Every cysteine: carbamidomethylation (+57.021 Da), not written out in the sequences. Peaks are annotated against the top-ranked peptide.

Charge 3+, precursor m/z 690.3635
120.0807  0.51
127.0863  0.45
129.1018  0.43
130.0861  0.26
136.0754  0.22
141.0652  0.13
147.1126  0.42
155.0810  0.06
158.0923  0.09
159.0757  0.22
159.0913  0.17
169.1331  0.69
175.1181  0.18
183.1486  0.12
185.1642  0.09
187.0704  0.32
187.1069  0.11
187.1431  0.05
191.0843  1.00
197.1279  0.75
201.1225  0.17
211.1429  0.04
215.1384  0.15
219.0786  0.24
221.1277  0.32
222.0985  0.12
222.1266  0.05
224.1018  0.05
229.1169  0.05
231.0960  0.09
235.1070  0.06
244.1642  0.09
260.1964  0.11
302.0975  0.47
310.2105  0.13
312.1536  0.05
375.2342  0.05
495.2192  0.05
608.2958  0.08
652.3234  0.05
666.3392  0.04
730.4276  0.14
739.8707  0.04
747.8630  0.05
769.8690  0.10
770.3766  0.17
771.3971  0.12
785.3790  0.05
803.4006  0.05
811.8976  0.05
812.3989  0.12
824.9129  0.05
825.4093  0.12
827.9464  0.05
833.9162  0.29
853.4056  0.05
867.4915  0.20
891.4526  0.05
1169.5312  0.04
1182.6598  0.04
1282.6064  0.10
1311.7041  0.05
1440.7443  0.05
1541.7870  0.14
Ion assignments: y(1) (147.1126), y(2) (260.1964), y(3) 2+ (187.1431), y(6) (730.4276), y(7) (867.4915), y(10) (1182.6598), y(11) (1311.7041), y(12) (1440.7443), y(13) (1541.7870), y(13) 2+ (771.3971), y(14) 2+ (827.9464), b(2) (219.0786), y(1)-H2O (129.1018), y(1)-NH3 (130.0861), b(2)-CH4SO (155.0810), a(2) (191.0843), PVI internal (310.2105), HLED internal (495.2192)
Match: M(ox)APVITEETTLHLEDIIK, 99%
Calculated mass: 2068.0762 Da
Precursor mass error: -3.6 ppm
Bonds covered: 11 of 17
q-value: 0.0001
Organism: Mus musculus
Measured neutral mass: 2068.069 Da
Order taken from the database: M1-A2, P3-V4, T9-L11, L13-D15

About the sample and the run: Source organism: Mus musculus. Sample conditions: material: male germ cells; fraction: fraction 2. Proteolysis: trypsin. Precursors were fragmented using HCD; instrument: Q Exactive HF.